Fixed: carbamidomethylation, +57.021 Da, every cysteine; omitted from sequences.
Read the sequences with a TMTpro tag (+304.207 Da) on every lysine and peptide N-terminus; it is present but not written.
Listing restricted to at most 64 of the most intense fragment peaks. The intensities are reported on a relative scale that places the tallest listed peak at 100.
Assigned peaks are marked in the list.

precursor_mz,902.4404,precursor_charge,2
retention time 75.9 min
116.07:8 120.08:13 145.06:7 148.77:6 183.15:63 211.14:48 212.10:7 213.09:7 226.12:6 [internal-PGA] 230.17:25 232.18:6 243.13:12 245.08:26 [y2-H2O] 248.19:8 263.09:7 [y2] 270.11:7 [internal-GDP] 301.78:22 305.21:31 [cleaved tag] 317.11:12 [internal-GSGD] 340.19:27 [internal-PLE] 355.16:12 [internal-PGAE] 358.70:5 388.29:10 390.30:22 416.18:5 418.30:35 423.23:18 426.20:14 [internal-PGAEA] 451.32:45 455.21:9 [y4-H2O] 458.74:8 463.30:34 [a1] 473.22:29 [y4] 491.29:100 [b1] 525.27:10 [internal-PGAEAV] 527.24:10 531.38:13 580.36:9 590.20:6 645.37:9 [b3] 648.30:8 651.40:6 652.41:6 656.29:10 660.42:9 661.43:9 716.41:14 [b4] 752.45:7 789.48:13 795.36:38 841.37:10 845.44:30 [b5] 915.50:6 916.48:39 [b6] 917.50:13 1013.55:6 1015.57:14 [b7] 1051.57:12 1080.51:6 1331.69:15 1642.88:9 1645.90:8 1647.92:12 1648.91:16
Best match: WPGAEAVGSGDPLED (very high, 99%)
Modified residues: only the fixed ones
Share of listed intensity explained: 40%
Bond coverage: 8 of 14
Observed mass: 1802.866 Da
Residues the ladder does not order: P2-G3, G8-D11, P12-L13, E14-D15

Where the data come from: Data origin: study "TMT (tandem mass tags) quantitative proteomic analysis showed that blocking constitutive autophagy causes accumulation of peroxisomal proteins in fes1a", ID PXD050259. The biological source of the sample is Arabidopsis thaliana. Sample details: material: seedlings; medium: MS solid medium. Protease: trypsin. The mass spectrometer used was Q Exactive HF, with HCD as the fragmentation method.